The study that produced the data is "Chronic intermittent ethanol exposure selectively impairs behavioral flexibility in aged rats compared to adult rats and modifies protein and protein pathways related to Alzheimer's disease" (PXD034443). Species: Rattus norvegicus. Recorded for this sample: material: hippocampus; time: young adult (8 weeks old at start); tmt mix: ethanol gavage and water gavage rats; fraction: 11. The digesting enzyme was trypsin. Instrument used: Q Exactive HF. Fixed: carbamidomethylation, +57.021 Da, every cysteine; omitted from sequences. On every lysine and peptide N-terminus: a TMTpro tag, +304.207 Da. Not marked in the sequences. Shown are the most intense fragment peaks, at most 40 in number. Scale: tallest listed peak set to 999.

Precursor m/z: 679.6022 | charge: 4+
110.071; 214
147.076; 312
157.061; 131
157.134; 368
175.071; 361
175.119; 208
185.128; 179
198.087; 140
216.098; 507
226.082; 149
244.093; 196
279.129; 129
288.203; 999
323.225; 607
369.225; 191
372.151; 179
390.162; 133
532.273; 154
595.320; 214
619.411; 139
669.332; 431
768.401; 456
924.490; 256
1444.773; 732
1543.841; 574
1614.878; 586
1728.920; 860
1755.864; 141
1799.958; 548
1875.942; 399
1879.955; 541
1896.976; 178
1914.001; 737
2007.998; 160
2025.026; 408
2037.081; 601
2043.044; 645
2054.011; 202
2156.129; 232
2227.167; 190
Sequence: SSSQVALENANAVSEGVVHEDLR
Est. probability: 0.90
Calculated monoisotopic mass: 2714.3796 Da | Share of listed intensity explained: 19% | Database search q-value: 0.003 | Order taken from the database: S1-E15, G16-V17, E20-D21
Peak labels: 175.119 -> y1; 288.203 -> y2; 532.273 -> y4; 669.332 -> y5; 768.401 -> y6; 924.490 -> y8; 110.071 -> imm H